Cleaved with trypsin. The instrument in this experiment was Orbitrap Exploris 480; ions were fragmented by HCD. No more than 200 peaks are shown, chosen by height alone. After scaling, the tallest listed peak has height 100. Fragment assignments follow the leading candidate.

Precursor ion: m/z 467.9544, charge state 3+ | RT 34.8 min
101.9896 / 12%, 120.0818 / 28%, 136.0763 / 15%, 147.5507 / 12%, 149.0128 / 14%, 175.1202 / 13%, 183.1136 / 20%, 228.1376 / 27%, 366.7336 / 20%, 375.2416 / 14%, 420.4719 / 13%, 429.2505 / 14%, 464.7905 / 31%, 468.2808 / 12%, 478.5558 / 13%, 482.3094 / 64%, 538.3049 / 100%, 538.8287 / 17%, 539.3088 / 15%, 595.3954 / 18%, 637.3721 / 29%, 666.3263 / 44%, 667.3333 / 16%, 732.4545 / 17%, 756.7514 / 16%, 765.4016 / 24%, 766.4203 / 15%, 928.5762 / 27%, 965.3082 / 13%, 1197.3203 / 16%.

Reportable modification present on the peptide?
No, none to report.

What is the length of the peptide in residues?
The peptide has 12 residues.

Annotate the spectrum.
| m/z | ion |
|---|---|
| 175.12 | y1+ +R |
| 482.31 | y4+ +PPL |
| 595.40 | y5+ +L |
| 732.45 | y6+ +H |
| 366.73 | y6++ |
| 928.58 | y8+ +PV |
| 464.79 | y8++ |
| 228.14 | b2+ +LN |
| 120.08 | imm(F) |

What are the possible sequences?
LNVFPVHLPPLR
Conf.: confident, 99%
Alternative assignments: none found

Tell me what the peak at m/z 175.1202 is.
The ion at m/z 175.1202 is y1+, corresponding to the last residue (R), charge 1+.

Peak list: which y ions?
y1, y4, y5, y6 and y8.

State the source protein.
Sigma-54-dependent Fis family transcriptional regulator (C3Y92_17035, A0A4P6HNL9, Solidesulfovibrio carbinolicus), residues 283 to 294.

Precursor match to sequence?
By calculation the m/z is 467.9504, which means an error of +8.6 ppm.